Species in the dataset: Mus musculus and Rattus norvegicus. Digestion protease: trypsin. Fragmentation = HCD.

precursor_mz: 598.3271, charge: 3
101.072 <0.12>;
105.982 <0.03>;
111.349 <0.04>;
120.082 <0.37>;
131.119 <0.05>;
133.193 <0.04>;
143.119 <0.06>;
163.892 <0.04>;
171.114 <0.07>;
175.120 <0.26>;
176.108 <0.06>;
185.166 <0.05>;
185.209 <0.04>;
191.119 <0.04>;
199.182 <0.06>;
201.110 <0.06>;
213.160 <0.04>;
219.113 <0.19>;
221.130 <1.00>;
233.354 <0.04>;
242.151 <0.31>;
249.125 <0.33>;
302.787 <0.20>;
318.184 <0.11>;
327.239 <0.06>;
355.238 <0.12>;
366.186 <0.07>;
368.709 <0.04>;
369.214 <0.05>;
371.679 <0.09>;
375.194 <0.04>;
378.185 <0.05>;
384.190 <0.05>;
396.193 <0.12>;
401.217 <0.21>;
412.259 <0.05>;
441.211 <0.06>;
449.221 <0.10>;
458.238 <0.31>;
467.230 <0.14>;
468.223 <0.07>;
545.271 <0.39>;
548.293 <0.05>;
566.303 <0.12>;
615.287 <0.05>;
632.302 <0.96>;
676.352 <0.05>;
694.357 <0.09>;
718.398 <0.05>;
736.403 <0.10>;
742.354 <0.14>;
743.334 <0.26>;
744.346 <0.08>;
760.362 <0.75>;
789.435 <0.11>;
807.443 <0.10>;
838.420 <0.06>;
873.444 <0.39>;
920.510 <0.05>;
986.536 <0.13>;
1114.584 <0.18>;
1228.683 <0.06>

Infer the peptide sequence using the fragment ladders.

Precursor at m/z 598.3271 and 3+, hence neutral mass 1791.959 Da.

The y-ion series, read from the C-terminus, with a start of 19.018 (water plus a proton):
y1 175.120: +156.102 = R
y3 401.217: +226.097 = tentatively E + P, order unknown
y4 458.238: +57.021 = G
y5 545.271: +87.033 = S
y6 632.302: +87.031 = S
y7 760.362: +128.060 = Q
y8 873.444: +113.082 = L/I
y9 986.536: +113.092 = L/I
y? 1114.584: +128.048 = tentatively Q, or A + G, order unknown
From the end of the y ladder to the whole peptide (MH+): 678.38 = a gap that this step does not resolve

From the N-terminus, the b series, with one proton (1.007) as its origin:
b2 249.125: +248.118 = tentatively F + T, order unknown
b3 396.193: +147.068 = F
b4 467.230: +71.037 = A
b5 566.303: +99.073 = V
b7 736.403: +170.100 = tentatively A + V, or G + L/I, order unknown
b8 807.443: +71.040 = A

Across the two ladders, b 566.303 to the complement of y 1114.584: 113.09 = L/I
Across the two ladders, b 736.403 to the complement of y 1114.584: 57.01 = G

These singly charged ions give only part of the sequence: [gap 248.118]FAVLGALLQSSG[gap 226.097]R. Read L as L or I.

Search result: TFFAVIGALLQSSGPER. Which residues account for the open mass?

248.118 = TF (calculated 248.116)
226.097 = PE (calculated 226.095)
Total: 1791.952 Da calculated, 1791.959 Da from the precursor.

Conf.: almost certain
Ion assignments: {"immonium Q": 101.07, "immonium F": 120.08, "internal AV-CO": 143.12, "internal AV": 171.11, "y1": 175.12, "internal VI-CO": 185.17, "internal FA-CO": 191.12, "y3(2+)": 201.11, "internal VI": 213.16, "internal FA": 219.11, "a2": 221.13, "internal LQ": 242.15, "b2": 249.13, "internal FAV": 318.18, "internal LLQ": 355.24, "y7-H2O(2+)": 371.68, "b3-H2O": 378.19, "y3-NH3": 384.19, "b3": 396.19, "y3": 401.22, "y4-NH3": 441.21, "b4-H2O": 449.22, "y4": 458.24, "b4": 467.23, "y5": 545.27, "b5-H2O": 548.29, "b5": 566.30, "y6": 632.30, "b7-H2O": 718.40, "b7": 736.40, "y7-H2O": 742.35, "y7-NH3": 743.33, "y7": 760.36, "b8-H2O": 789.44, "b8": 807.44, "y8": 873.44, "y9": 986.54, "y11": 1114.58}